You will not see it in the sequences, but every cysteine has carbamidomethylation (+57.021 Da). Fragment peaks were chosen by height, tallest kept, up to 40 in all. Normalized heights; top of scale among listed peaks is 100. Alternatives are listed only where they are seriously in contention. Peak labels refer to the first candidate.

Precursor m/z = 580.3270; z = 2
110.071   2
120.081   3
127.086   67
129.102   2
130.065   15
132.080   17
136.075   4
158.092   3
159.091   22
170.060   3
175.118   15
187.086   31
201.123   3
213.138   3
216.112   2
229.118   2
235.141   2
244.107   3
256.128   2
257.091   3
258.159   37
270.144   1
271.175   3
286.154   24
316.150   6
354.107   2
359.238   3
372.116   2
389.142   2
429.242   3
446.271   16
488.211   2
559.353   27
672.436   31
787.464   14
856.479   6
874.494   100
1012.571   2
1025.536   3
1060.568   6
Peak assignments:
158.092,y1-NH3
159.091,imm W
175.118,y1
201.123,internal IS
229.118,internal DI
258.159,a2
271.175,y2-NH3
286.154,b2
316.150,internal SDI
359.238,y3
389.142,internal WSD
429.242,y4-NH3
446.271,y4
488.211,b4
559.353,y5
672.436,y6
787.464,y7
856.479,y8-H2O
874.494,y8
1060.568,y9
Top hit: VWSDIISALR (0.99)
Molecular formula: C53H86N14O15
Calculated monoisotopic mass: 1158.6397 Da
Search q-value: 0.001
Stretches of unproven order: A8-L9

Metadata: Digestion protease: trypsin. The mass spectrometer used for acquisition was Q Exactive. Peaks come from MaxQuant's processed lists, in which most multiply charged fragments are given as 1+.